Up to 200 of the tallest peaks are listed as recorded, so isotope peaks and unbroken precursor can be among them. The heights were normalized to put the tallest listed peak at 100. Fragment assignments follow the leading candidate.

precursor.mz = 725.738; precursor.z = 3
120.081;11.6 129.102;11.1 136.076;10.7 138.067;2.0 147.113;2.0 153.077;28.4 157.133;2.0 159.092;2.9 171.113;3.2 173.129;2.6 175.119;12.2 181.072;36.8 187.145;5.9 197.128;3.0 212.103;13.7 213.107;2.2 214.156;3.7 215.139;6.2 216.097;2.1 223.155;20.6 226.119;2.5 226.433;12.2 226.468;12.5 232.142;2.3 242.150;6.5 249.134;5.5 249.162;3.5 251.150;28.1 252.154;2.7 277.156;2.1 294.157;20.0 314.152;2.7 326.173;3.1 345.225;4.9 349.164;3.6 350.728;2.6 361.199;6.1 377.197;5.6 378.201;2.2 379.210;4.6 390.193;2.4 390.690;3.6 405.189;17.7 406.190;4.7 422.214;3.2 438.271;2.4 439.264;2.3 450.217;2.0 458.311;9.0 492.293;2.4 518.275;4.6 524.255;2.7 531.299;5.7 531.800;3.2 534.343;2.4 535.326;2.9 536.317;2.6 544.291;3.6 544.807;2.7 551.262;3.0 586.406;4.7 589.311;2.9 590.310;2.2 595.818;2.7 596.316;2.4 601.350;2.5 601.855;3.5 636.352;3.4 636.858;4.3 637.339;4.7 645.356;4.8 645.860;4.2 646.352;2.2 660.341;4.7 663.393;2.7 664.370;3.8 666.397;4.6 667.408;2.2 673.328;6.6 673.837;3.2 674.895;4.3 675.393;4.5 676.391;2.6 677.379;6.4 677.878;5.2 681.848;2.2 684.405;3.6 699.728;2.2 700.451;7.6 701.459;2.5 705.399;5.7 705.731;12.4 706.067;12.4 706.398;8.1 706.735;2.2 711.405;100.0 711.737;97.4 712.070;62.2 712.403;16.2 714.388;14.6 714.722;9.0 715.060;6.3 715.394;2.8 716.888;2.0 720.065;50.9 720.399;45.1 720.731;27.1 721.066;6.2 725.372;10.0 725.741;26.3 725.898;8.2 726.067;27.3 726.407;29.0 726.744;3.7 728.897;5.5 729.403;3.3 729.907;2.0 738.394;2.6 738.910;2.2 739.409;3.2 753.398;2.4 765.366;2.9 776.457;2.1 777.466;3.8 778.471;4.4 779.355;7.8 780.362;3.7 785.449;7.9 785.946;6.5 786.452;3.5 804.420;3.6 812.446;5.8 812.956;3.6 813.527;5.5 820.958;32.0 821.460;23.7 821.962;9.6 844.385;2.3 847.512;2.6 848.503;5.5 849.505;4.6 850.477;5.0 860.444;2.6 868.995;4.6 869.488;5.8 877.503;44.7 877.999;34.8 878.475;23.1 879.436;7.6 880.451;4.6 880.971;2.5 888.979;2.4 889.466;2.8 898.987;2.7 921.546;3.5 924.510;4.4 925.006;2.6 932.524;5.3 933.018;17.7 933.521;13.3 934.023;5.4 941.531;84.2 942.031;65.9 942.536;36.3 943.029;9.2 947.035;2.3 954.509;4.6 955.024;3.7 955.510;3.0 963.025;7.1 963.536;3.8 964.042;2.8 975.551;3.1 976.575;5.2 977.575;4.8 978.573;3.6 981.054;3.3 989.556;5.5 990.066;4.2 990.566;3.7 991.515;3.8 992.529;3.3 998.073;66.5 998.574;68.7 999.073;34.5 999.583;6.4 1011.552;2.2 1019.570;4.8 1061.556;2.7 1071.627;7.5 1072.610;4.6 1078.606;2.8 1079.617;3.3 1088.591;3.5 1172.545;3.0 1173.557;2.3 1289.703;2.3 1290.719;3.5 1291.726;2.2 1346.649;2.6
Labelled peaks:
175.119 → y1
232.142 → y2
345.225 → y3
458.311 → y4
586.406 → y5
700.451 → y6
350.728 → y6^2
813.527 → y7
1071.627 → y9
536.317 → y9^2
728.897 → y12^2
785.449 → y13^2
820.958 → y14^2
877.503 → y15^2
941.531 → y16^2
998.073 → y17^2
181.072 → b1
294.157 → b2
422.214 → b3
438.271 → b7^2
989.556 → b8
681.848 → b11^2
738.394 → b12^2
812.446 → y14-NH3^2
868.995 → y15-NH3^2
932.524 → y16-H2O^2
933.018 → y16-NH3^2
405.189 → b3-NH3
518.275 → b4-NH3
589.311 → b5-NH3
544.291 → b9-NH3^2
673.328 → b11-NH3^2
153.077 → a1
720.065 → parent-NH3^3
725.741 → parent^3
171.113 → internal LG
214.156 → internal LQ-CO
242.150 → internal LQ
406.190 → b3-NH3+i
590.310 → b5-NH3+i
701.459 → y6+i
720.399 → parent-NH3^3+i
720.731 → parent-NH3^3+2i
721.066 → parent-NH3^3+3i
729.403 → y12^2+i
729.907 → y12^2+2i
785.946 → y13^2+i
786.452 → y13^2+2i
821.460 → y14^2+i
821.962 → y14^2+2i
877.999 → y15^2+i
933.521 → y16-NH3^2+i
934.023 → y16-NH3^2+2i
942.031 → y16^2+i
942.536 → y16^2+2i
990.566 → b8+i
998.574 → y17^2+i
999.073 → y17^2+2i
Plausible peptides:
1) (carb)-HLQLAIRNDEELNKLLGR 75%
2) something else 25%

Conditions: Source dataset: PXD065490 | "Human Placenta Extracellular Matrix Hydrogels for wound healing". The analysed material came from Homo sapiens. Experimental condition: material: decellularized placental extracellular matrix. The proteins had been digested by trypsin. These spectra were measured on Orbitrap Exploris 480.